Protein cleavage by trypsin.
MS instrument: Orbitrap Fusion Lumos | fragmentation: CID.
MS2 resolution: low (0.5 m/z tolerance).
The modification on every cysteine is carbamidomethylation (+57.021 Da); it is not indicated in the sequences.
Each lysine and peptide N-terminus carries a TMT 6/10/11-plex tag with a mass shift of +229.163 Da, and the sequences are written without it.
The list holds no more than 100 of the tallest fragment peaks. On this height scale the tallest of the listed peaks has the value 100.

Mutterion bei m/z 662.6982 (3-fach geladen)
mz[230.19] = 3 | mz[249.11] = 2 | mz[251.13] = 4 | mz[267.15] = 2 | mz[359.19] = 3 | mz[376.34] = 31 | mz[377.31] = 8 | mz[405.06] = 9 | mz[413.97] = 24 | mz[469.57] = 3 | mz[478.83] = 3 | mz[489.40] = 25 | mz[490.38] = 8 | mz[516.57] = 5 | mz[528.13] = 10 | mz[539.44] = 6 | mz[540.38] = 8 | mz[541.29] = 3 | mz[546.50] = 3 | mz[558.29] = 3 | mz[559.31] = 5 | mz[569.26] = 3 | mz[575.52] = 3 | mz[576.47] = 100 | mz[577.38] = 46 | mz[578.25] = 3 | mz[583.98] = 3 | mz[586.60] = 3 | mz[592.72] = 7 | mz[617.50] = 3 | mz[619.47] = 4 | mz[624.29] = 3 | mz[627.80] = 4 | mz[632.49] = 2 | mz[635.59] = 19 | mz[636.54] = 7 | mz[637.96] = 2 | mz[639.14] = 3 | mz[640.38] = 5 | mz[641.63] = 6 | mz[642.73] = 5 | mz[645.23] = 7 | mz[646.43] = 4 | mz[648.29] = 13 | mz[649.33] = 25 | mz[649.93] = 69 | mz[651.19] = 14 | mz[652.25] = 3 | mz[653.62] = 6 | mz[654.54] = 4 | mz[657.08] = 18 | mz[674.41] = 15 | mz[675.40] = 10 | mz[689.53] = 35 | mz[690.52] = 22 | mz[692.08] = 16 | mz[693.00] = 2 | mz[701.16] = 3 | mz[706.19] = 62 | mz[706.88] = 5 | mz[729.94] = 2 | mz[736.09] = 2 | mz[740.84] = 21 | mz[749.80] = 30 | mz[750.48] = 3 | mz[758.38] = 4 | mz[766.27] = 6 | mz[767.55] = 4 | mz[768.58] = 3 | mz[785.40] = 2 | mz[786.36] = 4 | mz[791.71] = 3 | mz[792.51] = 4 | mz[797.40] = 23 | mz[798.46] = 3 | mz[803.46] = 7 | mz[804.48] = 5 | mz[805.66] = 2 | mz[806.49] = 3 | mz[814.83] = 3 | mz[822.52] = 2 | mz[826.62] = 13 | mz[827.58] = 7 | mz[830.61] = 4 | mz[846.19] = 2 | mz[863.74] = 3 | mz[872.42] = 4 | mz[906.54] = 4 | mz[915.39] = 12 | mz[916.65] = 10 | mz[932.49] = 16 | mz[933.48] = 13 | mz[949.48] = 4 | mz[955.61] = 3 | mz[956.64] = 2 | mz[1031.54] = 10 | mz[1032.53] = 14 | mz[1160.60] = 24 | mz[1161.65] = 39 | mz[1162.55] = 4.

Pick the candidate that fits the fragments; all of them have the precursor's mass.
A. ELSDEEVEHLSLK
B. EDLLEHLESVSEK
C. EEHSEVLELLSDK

A

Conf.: 0.99
Marked peaks: 359.19: b1 | 376.34: y1 | 377.31: y1 isotope | 413.97: y5++ | 489.40: y2 | 490.38: y2 isotope | 528.13: y7++ | 559.31: b3 | 576.47: y3 | 577.38: y3 isotope | 649.33: b9++ | 674.41: b4 | 689.53: y4 | 706.19: b10++ | 749.80: b11++ | 785.40: b5-H2O | 803.46: b5 | 826.62: y5 | 827.58: y5 isotope | 932.49: b6 | 955.61: y6 | 956.64: y6 isotope | 1031.54: b7 | 1160.60: b8